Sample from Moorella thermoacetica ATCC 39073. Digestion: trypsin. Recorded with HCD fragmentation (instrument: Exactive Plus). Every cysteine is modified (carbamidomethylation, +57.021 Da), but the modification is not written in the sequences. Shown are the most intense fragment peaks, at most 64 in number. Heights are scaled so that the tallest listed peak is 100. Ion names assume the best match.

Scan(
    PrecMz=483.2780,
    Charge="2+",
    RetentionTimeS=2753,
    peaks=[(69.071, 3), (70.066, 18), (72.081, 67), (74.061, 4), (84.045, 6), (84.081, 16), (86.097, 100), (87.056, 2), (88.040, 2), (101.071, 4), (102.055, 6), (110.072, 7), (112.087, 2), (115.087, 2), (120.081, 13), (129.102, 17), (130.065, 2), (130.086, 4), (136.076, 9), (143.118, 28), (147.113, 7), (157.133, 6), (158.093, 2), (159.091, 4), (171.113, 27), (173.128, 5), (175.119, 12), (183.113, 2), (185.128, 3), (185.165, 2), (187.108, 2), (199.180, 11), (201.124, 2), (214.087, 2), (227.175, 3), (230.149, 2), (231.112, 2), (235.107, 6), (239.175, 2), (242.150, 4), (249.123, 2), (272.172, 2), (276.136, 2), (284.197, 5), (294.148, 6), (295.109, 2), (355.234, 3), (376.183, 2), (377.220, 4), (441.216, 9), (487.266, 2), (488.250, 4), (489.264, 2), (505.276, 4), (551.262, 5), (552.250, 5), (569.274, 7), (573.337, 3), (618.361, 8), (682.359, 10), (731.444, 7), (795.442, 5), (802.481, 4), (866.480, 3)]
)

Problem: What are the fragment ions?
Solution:
* 147.113 = y_1 +K
* 294.148 = y_2 +M[Oxidation]
* 441.216 = y_3 +F
* 569.274 = y_4 +Q
* 682.359 = y_5 +I
* 795.442 = y_6 +I
* 866.480 = y_7 +A
* 171.113 = b_2 +VA
* 284.197 = b_3 +I
* 129.102 = y_1-H2O
* 130.086 = y_1-NH3
* 230.149 = y_2-CH4SO
* 276.136 = y_2-H2O
* 377.220 = y_3-CH4SO
* 505.276 = y_4-CH4SO
* 551.262 = y_4-H2O
* 552.250 = y_4-NH3
* 618.361 = y_5-CH4SO
* 731.444 = y_6-CH4SO
* 802.481 = y_7-CH4SO
* 143.118 = a_2
* 157.133 = AI-CO internal
* 185.128 = AI internal
* 199.180 = II-CO internal
* 227.175 = II internal
* 242.150 = IQ internal
* 295.109 = FM[Oxidation] internal
* 355.234 = IIQ internal
* 72.081 = V immonium
* 84.045 = Q-NH3 immonium
* 84.081 = K-NH3 immonium
* 86.097 = L/I immonium
* 101.071 = Q immonium
* 120.081 = F immonium

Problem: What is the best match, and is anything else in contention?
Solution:
* VAIIQFM[Oxidation]K (99%)

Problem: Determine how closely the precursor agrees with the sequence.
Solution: m/z calculated: 483.2781. Resulting error: -0.1 ppm.

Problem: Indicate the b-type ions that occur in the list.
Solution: b2 and b3.

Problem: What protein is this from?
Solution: Cob(I)yrinic acid a,c-diamide adenosyltransferase (Moth_1351, Q2RIS5), residues 37 to 44.